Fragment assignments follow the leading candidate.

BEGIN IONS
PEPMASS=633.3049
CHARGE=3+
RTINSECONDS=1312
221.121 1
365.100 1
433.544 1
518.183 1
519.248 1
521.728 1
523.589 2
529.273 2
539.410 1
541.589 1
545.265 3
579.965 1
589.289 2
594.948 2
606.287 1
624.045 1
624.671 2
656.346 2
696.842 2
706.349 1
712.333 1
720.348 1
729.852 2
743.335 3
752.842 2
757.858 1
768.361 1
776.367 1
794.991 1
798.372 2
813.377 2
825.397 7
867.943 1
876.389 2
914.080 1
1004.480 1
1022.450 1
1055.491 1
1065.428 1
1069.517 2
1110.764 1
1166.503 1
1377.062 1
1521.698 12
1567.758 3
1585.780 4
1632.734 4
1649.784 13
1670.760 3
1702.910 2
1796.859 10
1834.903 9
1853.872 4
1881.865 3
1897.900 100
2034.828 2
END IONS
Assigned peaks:
ion	m/z
y8	1004.480
y11++	696.842
y12	1521.698
y13	1649.784
y13++	825.397
y14	1796.859
b14++	876.389
y12-NH3++	752.842
y13-NH3	1632.734
prec	1897.900
Sequence: TFKEM(ox)LQDRESQNQK
Reliability: fairly confident
Could also be: n/a
Mods: oxidation on M5; Calculated mass: 1896.9000 Da; Bonds covered: 6 of 14; Protein's organism: Homo sapiens; Observed mass: 1896.893 Da; Residues whose order the peaks leave open: M5-Q7, D8-Q14

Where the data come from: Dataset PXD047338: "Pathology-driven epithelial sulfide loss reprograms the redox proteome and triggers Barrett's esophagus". Taxon: Homo sapiens. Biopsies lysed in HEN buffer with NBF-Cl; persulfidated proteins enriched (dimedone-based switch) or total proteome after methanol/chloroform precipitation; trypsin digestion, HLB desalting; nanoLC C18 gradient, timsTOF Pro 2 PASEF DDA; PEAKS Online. Sample details: material: esophageal biopsy. The digest was prepared with trypsin. The instrument was timsTOF Pro 2.